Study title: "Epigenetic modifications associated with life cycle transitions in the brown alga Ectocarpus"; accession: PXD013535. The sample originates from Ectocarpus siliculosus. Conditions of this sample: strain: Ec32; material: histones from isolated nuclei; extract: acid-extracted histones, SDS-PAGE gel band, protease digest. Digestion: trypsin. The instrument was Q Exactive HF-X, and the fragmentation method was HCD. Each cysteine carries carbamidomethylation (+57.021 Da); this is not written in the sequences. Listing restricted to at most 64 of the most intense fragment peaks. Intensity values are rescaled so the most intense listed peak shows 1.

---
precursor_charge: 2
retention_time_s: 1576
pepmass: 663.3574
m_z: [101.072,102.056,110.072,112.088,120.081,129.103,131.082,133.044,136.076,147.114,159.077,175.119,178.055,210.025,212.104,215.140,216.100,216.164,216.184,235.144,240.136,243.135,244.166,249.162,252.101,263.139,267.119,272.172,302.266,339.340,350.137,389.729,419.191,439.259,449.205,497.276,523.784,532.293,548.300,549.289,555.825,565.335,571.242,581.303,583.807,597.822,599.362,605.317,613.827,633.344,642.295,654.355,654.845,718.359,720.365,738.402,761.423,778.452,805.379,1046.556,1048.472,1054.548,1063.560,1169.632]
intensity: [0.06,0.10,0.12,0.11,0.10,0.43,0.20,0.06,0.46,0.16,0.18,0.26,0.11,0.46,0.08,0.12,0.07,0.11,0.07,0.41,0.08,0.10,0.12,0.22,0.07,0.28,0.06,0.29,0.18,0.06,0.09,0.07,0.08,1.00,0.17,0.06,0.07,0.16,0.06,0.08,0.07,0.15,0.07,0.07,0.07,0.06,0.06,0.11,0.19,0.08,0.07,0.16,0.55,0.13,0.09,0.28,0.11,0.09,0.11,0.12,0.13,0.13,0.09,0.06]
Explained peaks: 175.119: y1 +R, 272.172: y2 +P, 565.335: y4 +HR, 778.452: y6 +NV, 389.729: y6++, 439.259: y7++ +V, 1063.560: y9 +AD, 532.293: y9++, 613.827: y10++ +Y, 263.139: b2 +VY, 449.205: b4 +AD, 1054.548: b9, 548.300: y4-NH3, 761.423: y6-NH3, 1046.556: y9-NH3, 523.784: y9-NH3++, 605.317: y10-NH3++, 235.144: a2, 654.355: parent-H2O++, 654.845: parent-NH3++, 350.137: YAD internal, 110.072: imm H, 112.088: imm R-NH3, 136.076: imm Y
Peptide: VYADVNVHRPR, confident
PTMs: none
Formula: C58H92N20O16
Error: +0.2 ppm
Cleavages seen: 7 of 10
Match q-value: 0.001
Source protein: non-specific serine/threonine protein kinase (Esi_0174_0014, D8LGL7)
Taxon: Ectocarpus siliculosus
Residues whose order the peaks leave open: A3-D4, N6-V7, H8-R9